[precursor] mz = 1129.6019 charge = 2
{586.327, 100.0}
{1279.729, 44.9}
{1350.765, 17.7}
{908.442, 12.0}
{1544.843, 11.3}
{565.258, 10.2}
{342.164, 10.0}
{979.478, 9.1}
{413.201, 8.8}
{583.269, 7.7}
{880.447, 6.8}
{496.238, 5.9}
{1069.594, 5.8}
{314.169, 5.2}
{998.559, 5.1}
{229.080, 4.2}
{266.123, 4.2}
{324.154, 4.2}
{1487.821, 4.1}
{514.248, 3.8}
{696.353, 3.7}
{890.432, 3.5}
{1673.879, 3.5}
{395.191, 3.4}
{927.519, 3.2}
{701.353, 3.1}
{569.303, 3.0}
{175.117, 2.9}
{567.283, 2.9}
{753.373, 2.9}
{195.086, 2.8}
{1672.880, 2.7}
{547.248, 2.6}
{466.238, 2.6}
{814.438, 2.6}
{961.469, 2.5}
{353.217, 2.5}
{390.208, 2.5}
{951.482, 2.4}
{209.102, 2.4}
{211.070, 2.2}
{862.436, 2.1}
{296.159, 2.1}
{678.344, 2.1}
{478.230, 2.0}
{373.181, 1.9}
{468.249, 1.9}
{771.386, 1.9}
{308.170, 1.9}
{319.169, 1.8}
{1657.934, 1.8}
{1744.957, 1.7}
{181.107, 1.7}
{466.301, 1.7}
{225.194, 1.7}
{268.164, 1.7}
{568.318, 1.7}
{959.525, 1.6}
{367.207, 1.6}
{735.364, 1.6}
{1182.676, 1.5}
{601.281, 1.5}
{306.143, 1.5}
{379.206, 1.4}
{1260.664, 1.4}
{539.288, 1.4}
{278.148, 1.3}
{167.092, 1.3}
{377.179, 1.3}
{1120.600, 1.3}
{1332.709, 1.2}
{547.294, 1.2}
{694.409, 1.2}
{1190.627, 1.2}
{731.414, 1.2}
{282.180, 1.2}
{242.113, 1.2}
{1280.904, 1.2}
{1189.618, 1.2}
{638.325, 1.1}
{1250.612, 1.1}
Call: (+42.01)-EGIATSIGHAPIAALIDPVAGSR [0.80]
Observed mass: 2257.189 Da
Annotated peaks:
m/z 167.09: internal GH-CO
m/z 175.12: y1
m/z 181.11: internal HA-CO
m/z 195.09: internal GH
m/z 209.10: internal HA
m/z 211.07: b2-H2O
m/z 229.08: b2
m/z 266.12: internal GHA
m/z 268.16: internal PVA
m/z 282.18: internal API
m/z 308.17: internal IGH
m/z 314.17: a3
m/z 319.17: y3
m/z 324.15: b3-H2O
m/z 342.16: b3
m/z 353.22: internal APIA
m/z 373.18: y4-NH3
m/z 379.21: internal IGHA
m/z 390.21: y4
m/z 395.19: b4-H2O
m/z 413.20: b4
m/z 466.30: internal PIAAL
m/z 496.24: b5-H2O
m/z 514.25: b5
m/z 568.32: y6-H2O
m/z 569.30: y6-NH3
m/z 583.27: b6-H2O
m/z 586.33: y6
m/z 601.28: b6
m/z 696.35: b7-H2O
m/z 701.35: y7
m/z 753.37: b8-H2O
m/z 771.39: b8
m/z 814.44: y8
m/z 880.45: a9
m/z 890.43: b9-H2O
m/z 908.44: b9
m/z 927.52: y9
m/z 951.48: a10
m/z 961.47: b10-H2O
m/z 979.48: b10
m/z 998.56: y10
m/z 1069.59: y11
m/z 1120.60: prec-H2O 2+
m/z 1182.68: y12
m/z 1189.62: b12
m/z 1190.63: b12 isotope
m/z 1279.73: y13
m/z 1350.77: y14
m/z 1487.82: y15
m/z 1544.84: y16
m/z 1657.93: y17
m/z 1672.88: b17
m/z 1673.88: b17 isotope
m/z 1744.96: y18

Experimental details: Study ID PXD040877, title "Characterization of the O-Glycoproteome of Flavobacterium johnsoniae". Source organism: Flavobacterium johnsoniae UW101. The enzyme used for digestion was trypsin. The measurements were made on Orbitrap Fusion Lumos.